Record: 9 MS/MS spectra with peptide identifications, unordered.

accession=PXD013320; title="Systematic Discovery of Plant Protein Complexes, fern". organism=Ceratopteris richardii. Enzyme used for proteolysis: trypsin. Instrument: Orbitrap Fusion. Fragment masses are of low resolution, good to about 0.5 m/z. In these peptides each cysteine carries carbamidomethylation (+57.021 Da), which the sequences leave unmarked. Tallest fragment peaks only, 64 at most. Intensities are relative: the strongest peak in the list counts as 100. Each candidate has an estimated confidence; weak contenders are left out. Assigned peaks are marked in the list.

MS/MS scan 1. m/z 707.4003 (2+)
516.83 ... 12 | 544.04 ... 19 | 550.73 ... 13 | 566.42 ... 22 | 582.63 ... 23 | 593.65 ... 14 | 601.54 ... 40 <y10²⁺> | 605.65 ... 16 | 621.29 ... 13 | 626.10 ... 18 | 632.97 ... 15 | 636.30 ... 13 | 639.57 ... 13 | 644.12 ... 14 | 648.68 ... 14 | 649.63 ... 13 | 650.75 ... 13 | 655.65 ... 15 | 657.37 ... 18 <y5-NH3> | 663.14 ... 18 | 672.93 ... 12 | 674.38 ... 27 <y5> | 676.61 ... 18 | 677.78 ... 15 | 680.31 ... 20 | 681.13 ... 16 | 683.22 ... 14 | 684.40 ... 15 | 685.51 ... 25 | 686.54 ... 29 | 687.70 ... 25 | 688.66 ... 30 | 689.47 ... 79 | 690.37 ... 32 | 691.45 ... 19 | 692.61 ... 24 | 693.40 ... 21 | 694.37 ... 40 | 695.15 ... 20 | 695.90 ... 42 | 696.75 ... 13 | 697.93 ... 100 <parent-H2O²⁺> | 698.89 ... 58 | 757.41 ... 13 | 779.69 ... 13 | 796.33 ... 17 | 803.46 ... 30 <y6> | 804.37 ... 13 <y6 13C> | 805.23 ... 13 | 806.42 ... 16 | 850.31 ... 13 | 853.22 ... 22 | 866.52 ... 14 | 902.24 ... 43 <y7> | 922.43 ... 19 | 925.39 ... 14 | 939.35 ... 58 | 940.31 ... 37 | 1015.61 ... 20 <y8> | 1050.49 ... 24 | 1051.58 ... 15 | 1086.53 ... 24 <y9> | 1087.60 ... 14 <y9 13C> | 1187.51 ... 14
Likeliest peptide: IVDALVEELEKR - 99%
Explained intensity: 22%
Protein's organism: Ceratopteris richardii
Order not fixed by the main ion series: I1-V2, E8-R12

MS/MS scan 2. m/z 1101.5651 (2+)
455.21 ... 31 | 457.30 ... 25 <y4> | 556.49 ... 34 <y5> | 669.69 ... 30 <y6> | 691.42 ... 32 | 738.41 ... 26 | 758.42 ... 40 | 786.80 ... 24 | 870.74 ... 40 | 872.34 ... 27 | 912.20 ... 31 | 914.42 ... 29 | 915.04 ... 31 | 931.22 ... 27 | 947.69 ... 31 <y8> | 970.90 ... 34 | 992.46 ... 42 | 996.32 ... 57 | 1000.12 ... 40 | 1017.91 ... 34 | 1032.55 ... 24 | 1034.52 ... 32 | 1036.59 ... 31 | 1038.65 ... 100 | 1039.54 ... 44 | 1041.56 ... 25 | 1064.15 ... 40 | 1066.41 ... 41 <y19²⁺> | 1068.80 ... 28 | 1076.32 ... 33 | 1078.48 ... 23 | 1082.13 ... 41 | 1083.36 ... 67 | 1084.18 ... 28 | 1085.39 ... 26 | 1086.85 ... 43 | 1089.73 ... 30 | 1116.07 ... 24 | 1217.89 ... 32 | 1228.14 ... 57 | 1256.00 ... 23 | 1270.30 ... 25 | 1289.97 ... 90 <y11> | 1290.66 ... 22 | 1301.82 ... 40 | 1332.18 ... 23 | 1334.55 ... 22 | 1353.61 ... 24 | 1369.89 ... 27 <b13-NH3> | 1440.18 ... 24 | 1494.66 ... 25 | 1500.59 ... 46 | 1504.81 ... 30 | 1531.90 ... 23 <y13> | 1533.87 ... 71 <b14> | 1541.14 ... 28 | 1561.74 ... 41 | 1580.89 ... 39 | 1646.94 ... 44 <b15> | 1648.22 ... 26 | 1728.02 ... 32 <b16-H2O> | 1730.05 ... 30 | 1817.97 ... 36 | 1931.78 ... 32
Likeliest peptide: AGELTAQELDNLMFIVANPR - 90%
Explained intensity: 20%
Protein's organism: Ceratopteris richardii
Order not fixed by the main ion series: G2-Q7, E8-L9, D10-L12, M13-F14, A17-R20

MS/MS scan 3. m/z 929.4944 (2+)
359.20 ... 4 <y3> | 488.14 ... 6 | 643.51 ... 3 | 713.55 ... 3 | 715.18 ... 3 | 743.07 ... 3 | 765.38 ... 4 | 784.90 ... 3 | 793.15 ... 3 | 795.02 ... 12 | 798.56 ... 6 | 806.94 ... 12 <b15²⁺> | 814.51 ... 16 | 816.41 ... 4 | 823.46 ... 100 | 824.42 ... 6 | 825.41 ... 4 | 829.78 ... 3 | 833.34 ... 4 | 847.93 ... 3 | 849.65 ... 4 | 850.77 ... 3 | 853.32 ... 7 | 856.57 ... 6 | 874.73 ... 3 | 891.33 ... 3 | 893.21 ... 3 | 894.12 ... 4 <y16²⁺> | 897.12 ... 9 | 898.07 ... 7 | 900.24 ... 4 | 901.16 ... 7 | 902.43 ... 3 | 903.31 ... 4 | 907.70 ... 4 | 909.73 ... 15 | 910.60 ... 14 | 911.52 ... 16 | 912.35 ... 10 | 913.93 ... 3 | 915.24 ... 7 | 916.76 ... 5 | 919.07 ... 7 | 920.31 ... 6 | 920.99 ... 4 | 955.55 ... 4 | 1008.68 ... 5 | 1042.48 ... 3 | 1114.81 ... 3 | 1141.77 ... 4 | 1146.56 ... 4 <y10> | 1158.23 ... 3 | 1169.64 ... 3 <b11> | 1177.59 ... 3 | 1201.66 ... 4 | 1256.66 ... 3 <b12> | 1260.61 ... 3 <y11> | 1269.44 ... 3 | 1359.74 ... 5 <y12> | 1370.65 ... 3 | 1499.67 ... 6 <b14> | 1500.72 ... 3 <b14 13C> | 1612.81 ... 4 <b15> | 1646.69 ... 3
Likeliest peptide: AQEAVVNGRPFSENLVK - 99%
Explained intensity: 12%
Protein's organism: Ceratopteris richardii
Order not fixed by the main ion series: Q2-V5, G8-F11, E13-N14, V16-K17

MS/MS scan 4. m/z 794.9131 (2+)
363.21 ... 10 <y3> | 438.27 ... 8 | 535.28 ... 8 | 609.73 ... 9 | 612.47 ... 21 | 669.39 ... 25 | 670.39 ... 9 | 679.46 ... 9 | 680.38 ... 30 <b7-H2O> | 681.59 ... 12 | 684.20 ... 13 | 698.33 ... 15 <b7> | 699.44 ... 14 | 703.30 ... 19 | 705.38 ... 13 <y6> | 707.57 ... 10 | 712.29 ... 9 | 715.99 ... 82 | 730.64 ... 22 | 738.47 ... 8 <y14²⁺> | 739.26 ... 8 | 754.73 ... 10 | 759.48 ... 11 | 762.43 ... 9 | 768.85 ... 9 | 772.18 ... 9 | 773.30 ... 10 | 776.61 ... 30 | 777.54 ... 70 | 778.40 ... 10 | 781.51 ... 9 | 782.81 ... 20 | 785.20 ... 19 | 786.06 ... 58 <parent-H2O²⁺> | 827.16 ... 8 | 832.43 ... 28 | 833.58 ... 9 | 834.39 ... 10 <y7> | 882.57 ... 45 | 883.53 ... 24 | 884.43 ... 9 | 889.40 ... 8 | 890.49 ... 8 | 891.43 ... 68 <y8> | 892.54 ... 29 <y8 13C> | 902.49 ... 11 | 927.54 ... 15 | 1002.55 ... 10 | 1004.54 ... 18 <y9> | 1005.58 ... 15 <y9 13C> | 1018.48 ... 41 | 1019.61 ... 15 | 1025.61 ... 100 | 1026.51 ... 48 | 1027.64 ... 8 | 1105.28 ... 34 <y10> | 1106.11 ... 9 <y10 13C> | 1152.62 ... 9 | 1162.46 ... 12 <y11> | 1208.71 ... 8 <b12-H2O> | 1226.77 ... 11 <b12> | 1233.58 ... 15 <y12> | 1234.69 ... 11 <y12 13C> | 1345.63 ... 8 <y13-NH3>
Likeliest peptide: ILEAGTIGEDQVSTR - 99%
Explained intensity: 30%
Protein's organism: Ceratopteris richardii
Order not fixed by the main ion series: L2-E3, D10-V12, S13-R15

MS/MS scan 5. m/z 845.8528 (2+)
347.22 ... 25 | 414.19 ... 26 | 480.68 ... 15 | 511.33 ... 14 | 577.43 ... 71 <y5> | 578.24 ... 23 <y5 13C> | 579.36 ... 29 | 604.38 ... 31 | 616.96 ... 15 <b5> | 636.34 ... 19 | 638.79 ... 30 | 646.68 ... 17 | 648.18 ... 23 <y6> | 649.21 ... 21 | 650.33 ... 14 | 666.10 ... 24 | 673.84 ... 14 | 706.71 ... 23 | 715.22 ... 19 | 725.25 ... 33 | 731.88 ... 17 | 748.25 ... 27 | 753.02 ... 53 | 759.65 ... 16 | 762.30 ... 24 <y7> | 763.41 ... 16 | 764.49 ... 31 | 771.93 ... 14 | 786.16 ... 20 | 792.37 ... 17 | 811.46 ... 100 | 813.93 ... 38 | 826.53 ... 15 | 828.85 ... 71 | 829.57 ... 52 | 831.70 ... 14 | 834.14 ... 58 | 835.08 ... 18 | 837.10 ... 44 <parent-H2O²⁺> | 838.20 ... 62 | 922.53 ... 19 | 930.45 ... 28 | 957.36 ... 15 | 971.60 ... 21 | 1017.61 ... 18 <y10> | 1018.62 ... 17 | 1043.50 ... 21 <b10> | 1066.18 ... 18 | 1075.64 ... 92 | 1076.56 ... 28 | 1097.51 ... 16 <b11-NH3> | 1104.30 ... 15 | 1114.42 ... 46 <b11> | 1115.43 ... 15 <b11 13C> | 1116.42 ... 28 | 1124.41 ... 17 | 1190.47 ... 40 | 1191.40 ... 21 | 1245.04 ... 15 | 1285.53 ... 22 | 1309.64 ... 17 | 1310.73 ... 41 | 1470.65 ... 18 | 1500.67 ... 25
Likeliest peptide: DEEQDGPSANAPSSMR - 90%
Explained intensity: 18%
Protein's organism: Ceratopteris richardii
Order not fixed by the main ion series: D1-D5, P7-A9, P12-R16

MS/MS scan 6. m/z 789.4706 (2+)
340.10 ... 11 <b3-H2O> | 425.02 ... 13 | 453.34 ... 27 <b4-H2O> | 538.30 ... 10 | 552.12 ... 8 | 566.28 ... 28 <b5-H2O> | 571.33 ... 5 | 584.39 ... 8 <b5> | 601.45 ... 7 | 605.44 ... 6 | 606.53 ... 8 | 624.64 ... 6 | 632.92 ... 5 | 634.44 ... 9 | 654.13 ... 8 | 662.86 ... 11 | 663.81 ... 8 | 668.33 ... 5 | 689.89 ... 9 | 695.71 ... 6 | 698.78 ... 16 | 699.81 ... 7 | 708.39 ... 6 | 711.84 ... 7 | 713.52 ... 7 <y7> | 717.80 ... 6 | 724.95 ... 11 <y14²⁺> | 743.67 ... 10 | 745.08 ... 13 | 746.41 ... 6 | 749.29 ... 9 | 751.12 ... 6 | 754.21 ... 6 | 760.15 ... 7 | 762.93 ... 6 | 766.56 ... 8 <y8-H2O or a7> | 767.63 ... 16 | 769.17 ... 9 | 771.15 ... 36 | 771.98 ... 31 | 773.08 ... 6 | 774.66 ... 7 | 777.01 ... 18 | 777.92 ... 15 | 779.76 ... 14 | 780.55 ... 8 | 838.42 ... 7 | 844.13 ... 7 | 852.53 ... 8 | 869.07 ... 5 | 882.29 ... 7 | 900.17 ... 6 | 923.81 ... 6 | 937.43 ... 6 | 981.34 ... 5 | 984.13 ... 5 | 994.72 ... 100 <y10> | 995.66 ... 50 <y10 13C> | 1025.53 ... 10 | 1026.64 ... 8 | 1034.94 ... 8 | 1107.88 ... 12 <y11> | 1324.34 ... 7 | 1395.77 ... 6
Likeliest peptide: EPMLIPLALGLVSPK - 90%
Explained intensity: 35%
Order not fixed by the main ion series: P2-L4, P6-A8, L9-K15

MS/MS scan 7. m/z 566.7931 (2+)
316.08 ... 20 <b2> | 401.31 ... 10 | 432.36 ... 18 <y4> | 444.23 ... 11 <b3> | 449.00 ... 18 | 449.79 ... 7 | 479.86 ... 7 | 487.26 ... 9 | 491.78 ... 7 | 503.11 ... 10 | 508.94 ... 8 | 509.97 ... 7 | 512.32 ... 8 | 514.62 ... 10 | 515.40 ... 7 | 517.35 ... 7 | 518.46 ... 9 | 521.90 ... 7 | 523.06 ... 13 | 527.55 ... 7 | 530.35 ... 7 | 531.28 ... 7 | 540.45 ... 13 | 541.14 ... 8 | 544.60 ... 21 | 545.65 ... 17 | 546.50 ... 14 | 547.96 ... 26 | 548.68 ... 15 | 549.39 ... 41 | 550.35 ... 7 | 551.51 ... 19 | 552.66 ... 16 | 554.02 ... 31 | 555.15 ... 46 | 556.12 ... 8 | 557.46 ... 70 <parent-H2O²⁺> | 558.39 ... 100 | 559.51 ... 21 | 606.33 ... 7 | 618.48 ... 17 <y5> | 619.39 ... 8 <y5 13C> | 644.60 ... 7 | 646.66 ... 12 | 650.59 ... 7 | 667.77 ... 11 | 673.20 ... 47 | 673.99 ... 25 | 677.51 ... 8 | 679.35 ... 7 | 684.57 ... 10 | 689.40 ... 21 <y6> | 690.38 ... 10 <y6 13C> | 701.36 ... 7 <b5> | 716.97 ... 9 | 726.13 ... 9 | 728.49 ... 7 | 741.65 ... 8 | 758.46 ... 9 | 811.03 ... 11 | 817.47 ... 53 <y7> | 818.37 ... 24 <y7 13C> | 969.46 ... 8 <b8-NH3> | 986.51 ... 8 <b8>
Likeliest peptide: WEQAWTAIK - 99%
Explained intensity: 27%
Protein's organism: Ceratopteris richardii
Order not fixed by the main ion series: W1-E2, T6-I8

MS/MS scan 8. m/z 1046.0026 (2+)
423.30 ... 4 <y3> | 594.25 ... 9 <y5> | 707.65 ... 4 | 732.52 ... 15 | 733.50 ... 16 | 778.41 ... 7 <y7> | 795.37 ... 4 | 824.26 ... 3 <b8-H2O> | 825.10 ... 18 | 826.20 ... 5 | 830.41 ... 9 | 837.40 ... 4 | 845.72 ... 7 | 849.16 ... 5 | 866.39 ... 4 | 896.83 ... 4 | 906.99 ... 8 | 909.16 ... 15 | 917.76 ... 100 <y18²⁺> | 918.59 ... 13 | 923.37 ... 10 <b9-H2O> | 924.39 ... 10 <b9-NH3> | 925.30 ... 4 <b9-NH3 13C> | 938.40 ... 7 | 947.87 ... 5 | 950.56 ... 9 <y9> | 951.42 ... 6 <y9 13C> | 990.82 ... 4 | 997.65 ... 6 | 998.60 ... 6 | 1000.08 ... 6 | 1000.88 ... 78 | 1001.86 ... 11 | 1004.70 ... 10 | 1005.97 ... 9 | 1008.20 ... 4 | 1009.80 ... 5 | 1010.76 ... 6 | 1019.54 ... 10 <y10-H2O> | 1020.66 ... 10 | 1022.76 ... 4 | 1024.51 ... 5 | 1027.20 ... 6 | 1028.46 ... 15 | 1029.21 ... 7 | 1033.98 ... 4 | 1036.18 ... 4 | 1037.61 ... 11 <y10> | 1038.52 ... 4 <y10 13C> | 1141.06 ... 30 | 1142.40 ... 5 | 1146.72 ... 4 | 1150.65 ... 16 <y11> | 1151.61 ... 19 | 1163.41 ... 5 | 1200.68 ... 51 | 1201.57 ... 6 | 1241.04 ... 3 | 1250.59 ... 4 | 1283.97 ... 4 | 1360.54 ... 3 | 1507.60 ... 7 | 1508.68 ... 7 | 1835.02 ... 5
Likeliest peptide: EQPNDGSNVLSGDALGNLYK - 90%
Explained intensity: 29%
Protein's organism: Ceratopteris richardii
Order not fixed by the main ion series: E1-Q2, P3-V9, G12-D13, A14-L15, G16-N17, L18-K20

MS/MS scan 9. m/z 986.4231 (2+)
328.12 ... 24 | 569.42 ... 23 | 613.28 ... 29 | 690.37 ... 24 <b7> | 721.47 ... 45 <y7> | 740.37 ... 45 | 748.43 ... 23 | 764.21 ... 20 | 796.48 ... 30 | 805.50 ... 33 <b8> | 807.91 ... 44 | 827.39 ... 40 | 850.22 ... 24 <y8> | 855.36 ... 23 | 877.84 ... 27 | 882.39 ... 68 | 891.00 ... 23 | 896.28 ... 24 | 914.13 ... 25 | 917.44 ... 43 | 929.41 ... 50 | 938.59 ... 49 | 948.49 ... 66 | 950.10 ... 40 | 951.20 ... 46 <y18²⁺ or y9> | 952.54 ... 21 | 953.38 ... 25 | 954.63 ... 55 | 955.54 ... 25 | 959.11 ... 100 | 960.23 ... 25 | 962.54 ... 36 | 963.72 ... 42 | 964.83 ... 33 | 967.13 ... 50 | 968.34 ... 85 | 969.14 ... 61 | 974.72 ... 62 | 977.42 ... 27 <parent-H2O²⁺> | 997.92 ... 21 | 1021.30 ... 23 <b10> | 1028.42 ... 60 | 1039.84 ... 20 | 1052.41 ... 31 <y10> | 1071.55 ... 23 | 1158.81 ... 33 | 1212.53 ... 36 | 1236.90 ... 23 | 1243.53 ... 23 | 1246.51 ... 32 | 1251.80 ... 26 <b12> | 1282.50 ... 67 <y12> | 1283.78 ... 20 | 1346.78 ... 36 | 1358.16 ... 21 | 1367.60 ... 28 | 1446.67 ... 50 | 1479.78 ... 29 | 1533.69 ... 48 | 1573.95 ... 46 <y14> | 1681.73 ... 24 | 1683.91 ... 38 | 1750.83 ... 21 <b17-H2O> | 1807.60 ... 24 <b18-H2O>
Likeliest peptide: AGAAQQYDDTTEDDSSLGK - 90%
Explained intensity: 19%
Protein's organism: Ceratopteris richardii
Order not fixed by the main ion series: A1-Q5, Q6-Y7, D13-K19